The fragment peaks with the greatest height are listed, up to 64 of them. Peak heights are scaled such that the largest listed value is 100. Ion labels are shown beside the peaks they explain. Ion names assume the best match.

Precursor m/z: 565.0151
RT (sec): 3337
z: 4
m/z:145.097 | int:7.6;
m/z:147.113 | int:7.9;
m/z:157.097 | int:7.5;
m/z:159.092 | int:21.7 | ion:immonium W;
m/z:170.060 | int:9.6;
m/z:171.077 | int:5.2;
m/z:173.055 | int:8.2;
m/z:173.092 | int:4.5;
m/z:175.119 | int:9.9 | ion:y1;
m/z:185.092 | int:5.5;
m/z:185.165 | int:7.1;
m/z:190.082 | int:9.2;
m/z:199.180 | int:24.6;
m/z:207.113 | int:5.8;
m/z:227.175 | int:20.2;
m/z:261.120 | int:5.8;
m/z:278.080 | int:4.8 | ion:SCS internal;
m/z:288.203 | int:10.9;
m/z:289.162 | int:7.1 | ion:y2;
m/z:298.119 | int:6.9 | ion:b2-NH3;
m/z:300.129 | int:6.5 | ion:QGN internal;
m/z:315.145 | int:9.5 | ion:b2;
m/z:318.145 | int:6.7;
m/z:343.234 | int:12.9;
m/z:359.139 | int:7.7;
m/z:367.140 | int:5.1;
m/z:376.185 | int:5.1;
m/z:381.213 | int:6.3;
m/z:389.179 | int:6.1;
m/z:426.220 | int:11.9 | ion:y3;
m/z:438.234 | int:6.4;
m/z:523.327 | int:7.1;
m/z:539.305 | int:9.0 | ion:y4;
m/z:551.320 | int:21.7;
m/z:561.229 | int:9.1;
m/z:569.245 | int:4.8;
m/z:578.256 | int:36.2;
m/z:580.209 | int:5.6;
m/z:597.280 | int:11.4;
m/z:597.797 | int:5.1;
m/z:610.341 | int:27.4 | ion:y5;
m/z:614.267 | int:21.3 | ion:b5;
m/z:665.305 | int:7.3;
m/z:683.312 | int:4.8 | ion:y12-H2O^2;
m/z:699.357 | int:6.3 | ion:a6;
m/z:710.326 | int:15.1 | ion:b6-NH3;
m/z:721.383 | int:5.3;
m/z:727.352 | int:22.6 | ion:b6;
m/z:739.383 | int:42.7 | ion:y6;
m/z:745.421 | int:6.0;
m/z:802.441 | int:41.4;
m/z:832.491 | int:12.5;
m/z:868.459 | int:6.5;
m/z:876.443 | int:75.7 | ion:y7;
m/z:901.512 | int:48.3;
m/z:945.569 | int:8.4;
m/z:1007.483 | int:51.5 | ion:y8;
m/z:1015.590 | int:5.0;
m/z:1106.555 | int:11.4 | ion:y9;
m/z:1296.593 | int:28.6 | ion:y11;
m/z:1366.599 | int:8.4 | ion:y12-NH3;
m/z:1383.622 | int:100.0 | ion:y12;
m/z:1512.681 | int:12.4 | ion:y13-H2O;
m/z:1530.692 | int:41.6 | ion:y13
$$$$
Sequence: WQQGNIFSCSVMHEALHNR (99%)
Mods: none
Precursor mass error: -0.2 ppm
Cleavages seen: 14 of 18
Source protein: Immunoglobulin heavy constant gamma 3 (IGHG3, P01860)
Measured neutral mass: 2256.031 Da

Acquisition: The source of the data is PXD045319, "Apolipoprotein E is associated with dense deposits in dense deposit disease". Origin (species): Homo sapiens. Conditions of this sample: material: laser-microdissected glomeruli (FFPE kidney biopsy); clinical group: dense deposit disease. For digestion, trypsin was used.